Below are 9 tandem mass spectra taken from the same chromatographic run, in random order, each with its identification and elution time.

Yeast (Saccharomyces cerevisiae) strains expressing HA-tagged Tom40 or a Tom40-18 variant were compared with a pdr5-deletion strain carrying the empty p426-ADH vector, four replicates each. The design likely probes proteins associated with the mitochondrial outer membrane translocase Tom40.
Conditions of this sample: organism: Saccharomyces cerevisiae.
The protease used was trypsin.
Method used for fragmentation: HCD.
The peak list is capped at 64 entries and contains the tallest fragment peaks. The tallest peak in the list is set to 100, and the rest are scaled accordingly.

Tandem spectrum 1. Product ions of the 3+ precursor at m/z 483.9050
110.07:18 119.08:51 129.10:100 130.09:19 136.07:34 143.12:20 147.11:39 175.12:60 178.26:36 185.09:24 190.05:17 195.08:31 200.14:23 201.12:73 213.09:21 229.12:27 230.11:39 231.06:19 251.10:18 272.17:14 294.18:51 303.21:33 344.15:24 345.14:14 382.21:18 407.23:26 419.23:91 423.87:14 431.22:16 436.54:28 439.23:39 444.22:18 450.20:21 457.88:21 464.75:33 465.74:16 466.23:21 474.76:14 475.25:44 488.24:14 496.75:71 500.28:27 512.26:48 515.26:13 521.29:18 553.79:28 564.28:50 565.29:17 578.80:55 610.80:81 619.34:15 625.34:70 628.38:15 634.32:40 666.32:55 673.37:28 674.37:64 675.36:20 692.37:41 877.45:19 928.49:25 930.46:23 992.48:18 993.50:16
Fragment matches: y1 at 175.12, b2-NH3 at 213.09, b2 at 230.11, int(DID) at 344.15, b3 at 345.14, y6^2+ at 382.21, y7-CH4SO^2+ at 407.23, y7^2+ at 439.23, y8-CH4SO^2+ at 464.75, y8-NH3^2+ at 488.24, y8^2+ at 496.75, y4-CH4SO at 500.28, y4 at 564.28, y10-CH4SO^2+ at 578.80, y10^2+ at 610.80, y5-CH4SO at 628.38, y11-NH3^2+ at 666.32, y5-H2O at 674.37, y5 at 692.37, y7 at 877.45, y8-CH4SO at 928.49, y8 at 992.48
Sequences that fit:
- TQDIDNAKEM[+15.9949]LR (prob. 0.99)
Eluted at 53.9 min

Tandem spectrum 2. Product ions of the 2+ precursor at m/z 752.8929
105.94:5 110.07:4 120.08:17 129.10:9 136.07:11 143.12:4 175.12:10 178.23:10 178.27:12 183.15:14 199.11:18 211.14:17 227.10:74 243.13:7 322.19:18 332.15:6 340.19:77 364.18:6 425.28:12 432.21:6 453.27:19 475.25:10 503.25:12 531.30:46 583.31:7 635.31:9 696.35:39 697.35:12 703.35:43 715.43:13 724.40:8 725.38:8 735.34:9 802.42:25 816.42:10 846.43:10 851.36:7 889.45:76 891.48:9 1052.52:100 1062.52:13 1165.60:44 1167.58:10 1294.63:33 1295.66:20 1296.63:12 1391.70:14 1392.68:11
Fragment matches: immonium Y at 136.07, y1 at 175.12, a2 at 183.15, int(PE-CO) at 199.11, b2 at 211.14, int(PE) at 227.10, int(EI) at 243.13, b3 at 340.19, b4 at 453.27, int(PEIY) at 503.25, y4 at 531.30, y10^2+ at 583.31, y12^2+ at 696.35, y6 at 703.35, b7 at 802.42, y8 at 889.45, y9 at 1052.52, y10 at 1165.60, y11 at 1294.63, y12 at 1391.70
Sequences that fit:
- IPEIYSVGDWGIR (prob. 0.99)
Eluted at 101.6 min

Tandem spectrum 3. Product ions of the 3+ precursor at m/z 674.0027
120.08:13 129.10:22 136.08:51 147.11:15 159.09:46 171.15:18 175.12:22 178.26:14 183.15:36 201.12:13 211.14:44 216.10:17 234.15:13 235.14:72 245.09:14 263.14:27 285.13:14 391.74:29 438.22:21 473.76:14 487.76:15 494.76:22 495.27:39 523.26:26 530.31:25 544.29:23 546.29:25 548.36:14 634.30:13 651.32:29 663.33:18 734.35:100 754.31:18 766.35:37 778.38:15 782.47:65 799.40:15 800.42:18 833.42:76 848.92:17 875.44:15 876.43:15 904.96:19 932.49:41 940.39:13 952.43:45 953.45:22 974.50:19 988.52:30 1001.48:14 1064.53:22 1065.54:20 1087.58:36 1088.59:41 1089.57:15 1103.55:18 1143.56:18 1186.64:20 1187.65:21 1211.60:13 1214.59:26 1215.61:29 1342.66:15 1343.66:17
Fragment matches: immonium F at 120.08, immonium Y at 136.08, y1 at 175.12, a2 at 235.14, b2 at 263.14, y6^2+ at 391.74, int(PHFI) at 495.27, y4 at 548.36, y11-NH3^2+ at 663.33, y13^2+ at 778.38, y6 at 782.47, y9 at 1143.56, y10 at 1214.59, y11 at 1342.66, y11 isotope at 1343.66
Sequences that fit:
- YVTTNVQAMDDPHFILR (prob. 0.99)
Probably co-isolated: KDSEFM[+15.9949]WEWDQGYQR, 3+, precursor 674.29. Ions: y4 at 523.26, y5 at 651.32, b6 at 754.31, y6 at 766.35, b7 at 940.39, y7 at 952.43
Eluted at 87.1 min

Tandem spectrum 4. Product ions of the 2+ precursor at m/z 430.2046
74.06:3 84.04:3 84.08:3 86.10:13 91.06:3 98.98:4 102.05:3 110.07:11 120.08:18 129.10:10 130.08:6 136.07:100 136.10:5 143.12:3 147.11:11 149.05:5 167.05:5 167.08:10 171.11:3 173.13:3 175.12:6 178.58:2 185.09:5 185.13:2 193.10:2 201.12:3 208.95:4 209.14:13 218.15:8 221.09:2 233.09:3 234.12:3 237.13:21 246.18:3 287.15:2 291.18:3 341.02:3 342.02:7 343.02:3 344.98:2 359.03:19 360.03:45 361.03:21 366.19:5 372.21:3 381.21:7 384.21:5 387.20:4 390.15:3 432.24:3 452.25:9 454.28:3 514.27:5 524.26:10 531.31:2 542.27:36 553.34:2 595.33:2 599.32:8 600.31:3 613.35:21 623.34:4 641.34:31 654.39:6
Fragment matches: immonium E-H2O at 84.04, immonium K-NH3 at 84.08, a1 at 102.05, immonium F at 120.08, y1-H2O at 129.10, y1-NH3 at 130.08, immonium Y at 136.07, y1 at 147.11, y2-NH3 at 201.12, y2 at 218.15, a2 at 233.09, y3 at 381.21, b3-H2O at 390.15, y4 at 452.25, y5 at 599.32
Sequences that fit:
- EMFAYAK (prob. 0.98)
Eluted at 69.8 min

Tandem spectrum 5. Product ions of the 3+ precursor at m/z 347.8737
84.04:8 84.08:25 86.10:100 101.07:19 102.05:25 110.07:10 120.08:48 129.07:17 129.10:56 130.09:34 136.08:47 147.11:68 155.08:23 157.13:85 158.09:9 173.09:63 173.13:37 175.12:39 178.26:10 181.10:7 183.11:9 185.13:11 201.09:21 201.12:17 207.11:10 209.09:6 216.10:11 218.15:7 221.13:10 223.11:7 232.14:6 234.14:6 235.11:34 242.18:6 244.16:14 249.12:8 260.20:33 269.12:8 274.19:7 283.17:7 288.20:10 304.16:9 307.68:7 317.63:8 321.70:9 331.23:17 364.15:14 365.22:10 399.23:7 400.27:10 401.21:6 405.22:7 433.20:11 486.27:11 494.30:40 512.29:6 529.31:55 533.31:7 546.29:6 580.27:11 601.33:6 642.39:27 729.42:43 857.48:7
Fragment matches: immonium E-H2O at 84.04, immonium K-NH3 at 84.08, immonium L/I at 86.10, immonium E at 102.05, y1-H2O at 129.10, y1-NH3 at 130.09, y1 at 147.11, a2 at 157.13, b2 at 185.13, int(GAS) at 216.10, y2 at 244.16, y5^2+ at 321.70, y6^2+ at 365.22, int(IER) at 399.23, y3 at 400.27, int(SIER) at 486.27, y4-NH3 at 512.29, y4 at 529.31, y5 at 642.39, y6 at 729.42, y8 at 857.48
Sequences that fit:
- AIGASIERPK (prob. 0.99)
Eluted at 52.7 min

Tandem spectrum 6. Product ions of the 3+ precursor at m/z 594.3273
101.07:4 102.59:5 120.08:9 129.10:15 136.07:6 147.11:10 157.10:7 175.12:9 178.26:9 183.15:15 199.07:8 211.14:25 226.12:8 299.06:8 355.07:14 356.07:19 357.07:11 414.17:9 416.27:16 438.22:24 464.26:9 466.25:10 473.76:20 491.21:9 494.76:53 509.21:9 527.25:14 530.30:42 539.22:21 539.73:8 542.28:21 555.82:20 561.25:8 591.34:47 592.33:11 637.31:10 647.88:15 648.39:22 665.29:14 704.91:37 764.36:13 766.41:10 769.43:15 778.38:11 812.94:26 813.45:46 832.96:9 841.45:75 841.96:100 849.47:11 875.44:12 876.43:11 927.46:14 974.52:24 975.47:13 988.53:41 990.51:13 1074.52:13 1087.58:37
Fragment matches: immonium Q at 101.07, a2 at 129.10, b2 at 157.10, y1 at 175.12, b3-H2O at 226.12, y3 at 416.27, y9^2+ at 555.82, y10^2+ at 591.34, y11^2+ at 647.88, y12^2+ at 704.91, y13^2+ at 769.43, y14^2+ at 812.94, y14^2+ isotope at 813.45, y15^2+ at 841.45, y15^2+ isotope at 841.96
Sequences that fit:
- VGSENLAVLRPNDQLR (prob. 0.99)
Eluted at 74.7 min

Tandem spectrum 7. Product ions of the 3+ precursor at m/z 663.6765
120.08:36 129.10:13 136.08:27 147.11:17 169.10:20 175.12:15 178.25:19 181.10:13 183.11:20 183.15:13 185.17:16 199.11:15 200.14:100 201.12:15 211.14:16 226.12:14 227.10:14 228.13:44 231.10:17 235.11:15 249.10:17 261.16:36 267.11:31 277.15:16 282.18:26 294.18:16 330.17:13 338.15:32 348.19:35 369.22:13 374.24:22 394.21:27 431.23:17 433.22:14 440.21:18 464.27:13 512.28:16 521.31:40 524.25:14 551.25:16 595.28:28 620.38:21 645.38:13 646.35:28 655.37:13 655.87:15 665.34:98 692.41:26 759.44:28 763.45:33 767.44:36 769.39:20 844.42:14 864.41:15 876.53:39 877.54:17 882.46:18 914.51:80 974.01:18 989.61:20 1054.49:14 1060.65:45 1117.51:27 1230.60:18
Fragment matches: immonium F at 120.08, y1-H2O at 129.10, y1 at 147.11, a2 at 200.14, b2 at 228.13, y2 at 261.16, int(TEV) at 330.17, y3 at 374.24, int(VFF) at 394.21, b4-H2O at 440.21, y4 at 521.31, y5 at 620.38, y6 at 767.44, y7 at 914.51
Sequences that fit:
- NITEVGTM[+15.9949]NVFFVFLNK (prob. 0.99)
Eluted at 108.1 min

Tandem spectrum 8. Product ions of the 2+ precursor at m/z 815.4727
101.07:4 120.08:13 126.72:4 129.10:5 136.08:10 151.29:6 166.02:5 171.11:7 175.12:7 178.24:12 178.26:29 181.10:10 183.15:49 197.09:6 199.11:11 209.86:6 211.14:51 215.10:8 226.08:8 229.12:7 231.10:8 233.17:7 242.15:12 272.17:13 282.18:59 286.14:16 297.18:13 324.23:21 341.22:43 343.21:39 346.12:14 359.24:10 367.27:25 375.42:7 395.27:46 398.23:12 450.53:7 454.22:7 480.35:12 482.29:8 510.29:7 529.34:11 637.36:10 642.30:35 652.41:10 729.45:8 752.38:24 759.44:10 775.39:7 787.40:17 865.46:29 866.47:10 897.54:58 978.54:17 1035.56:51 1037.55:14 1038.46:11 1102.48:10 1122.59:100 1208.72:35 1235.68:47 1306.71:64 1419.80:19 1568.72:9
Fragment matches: immonium F at 120.08, int(GL) at 171.11, y1 at 175.12, a2 at 183.15, b2 at 211.14, y2 at 272.17, int(PIA) at 282.18, b3 at 324.23, y3 at 343.21, a4 at 367.27, b4 at 395.27, b7 at 652.41, y6 at 752.38, y7 at 865.46, y8 at 978.54, y9 at 1035.56, y10 at 1122.59, y11 at 1235.68, y12 at 1306.71, y13 at 1419.80
Sequences that fit:
- LPIALSGLIFFDAPR (prob. 0.99)
Eluted at 110.3 min

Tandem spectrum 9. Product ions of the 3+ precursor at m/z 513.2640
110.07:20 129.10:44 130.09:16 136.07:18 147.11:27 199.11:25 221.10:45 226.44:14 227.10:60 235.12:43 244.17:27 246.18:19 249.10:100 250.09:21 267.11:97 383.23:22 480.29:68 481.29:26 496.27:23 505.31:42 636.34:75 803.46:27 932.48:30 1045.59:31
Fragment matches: immonium H at 110.07, y1-H2O at 129.10, y1-NH3 at 130.09, y1 at 147.11, int(PE-CO) at 199.11, int(PE) at 227.10, int(HP) at 235.12, y2 at 246.18, b2-H2O at 249.10, b2 at 267.11, y3 at 383.23, y4 at 480.29, y11^2+ at 636.34, y7 at 803.46, y8 at 932.48, y9 at 1045.59
Sequences that fit:
- EHPEIESVHPHVK (prob. 0.99)
Eluted at 49.8 min